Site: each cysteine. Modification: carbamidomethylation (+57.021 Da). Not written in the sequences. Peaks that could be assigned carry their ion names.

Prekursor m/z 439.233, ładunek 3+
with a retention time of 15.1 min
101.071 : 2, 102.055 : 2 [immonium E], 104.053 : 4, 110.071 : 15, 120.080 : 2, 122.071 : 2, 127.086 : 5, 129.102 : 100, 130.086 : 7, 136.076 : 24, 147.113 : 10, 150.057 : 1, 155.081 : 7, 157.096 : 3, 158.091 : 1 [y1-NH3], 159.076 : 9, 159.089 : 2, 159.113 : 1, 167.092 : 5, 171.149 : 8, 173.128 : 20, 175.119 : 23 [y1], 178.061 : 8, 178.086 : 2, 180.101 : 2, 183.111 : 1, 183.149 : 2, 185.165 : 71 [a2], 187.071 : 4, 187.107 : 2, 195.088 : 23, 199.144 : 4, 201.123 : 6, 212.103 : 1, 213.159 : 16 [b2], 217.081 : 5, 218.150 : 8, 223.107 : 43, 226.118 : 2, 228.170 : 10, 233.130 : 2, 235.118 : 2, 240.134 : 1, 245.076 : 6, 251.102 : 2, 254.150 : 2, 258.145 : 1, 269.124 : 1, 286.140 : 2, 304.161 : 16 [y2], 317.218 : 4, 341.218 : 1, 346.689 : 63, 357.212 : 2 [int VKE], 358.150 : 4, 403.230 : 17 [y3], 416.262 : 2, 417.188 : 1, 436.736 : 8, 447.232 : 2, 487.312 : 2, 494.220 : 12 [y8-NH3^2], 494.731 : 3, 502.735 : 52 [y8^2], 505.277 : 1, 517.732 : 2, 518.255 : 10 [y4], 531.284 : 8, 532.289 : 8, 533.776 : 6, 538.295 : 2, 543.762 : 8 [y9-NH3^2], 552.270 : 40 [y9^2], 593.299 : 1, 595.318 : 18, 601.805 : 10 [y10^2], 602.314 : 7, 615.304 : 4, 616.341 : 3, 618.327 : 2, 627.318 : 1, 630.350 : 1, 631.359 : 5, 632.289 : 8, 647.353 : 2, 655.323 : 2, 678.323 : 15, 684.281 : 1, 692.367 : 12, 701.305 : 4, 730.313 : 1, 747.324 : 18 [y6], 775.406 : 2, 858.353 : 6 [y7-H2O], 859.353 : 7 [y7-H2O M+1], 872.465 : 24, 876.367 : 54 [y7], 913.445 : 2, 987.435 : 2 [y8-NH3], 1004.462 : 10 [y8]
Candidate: LVVKEDNDVER
Assignment confidence: secure
Explained intensity: 39%
Backbone bonds with an ion: 9 of 10
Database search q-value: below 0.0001
Protein: RRM domain-containing protein (NEZAVI_LOCUS15088, A0A9P0MU83)
Position in protein: 128-138
Protein's organism: Nezara viridula
Observed mass: 1314.677 Da
Order not fixed by the main ion series: D6-N7

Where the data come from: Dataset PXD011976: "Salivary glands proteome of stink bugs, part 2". Sample from Nezara viridula. Conditions of this sample: material: salivary glands; sex and stage: mature female; extract: soluble protein extract, trypsin digest. Cleavage enzyme: trypsin. The spectra were recorded on Q Exactive Plus.